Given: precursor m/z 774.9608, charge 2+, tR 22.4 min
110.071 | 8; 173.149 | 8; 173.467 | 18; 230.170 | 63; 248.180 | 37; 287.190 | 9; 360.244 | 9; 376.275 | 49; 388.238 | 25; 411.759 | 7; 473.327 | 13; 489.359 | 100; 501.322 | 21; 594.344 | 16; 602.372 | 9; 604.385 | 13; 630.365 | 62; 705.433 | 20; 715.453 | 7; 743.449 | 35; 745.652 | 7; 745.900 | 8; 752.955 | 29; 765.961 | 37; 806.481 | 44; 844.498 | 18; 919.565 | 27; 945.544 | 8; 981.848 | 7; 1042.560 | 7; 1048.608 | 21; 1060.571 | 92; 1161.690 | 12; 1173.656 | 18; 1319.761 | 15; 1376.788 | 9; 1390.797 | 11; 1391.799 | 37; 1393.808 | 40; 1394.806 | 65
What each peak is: 376.275 [y1]; 489.359 [y2]; 604.385 [y3]; 705.433 [y4]; 806.481 [y5]; 919.565 [y6]; 1048.608 [y7]; 1161.690 [y8]; 287.190 [b1]; 388.238 [b2]; 501.322 [b3]; 630.365 [b4]; 743.449 [b5]; 844.498 [b6]; 945.544 [b7]; 1060.571 [b8]; 1173.656 [b9]; 1042.560 [b8-H2O]; 360.244 [a2]; 473.327 [a3]; 602.372 [a4]; 715.453 [a5]; 765.961 [prec-H2O++]; 230.170 [whole tag]
Ranked matches:
#1 (+229.16)-GTIEITTDIK(+229.16), probability 99%
PTMs: a TMT 6/10/11-plex tag on the N-terminus and a TMT 6/10/11-plex tag on K10
Error: -6.8 ppm
Intensity explained: 69%
Protein match: 60S acidic ribosomal protein P0 (CTHT_0067070, G0SGP3)
Taxon: Chaetomium thermophilum
Precursor neutral mass: 1547.907 Da
Stretches of unproven order: none

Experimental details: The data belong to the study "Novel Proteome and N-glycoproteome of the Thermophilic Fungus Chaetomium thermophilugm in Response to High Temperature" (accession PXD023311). The sample comes from Thermochaetoides thermophila. The proteins underwent trypsin digestion. Note that the data were acquired on Q Exactive Plus with HCD fragmentation.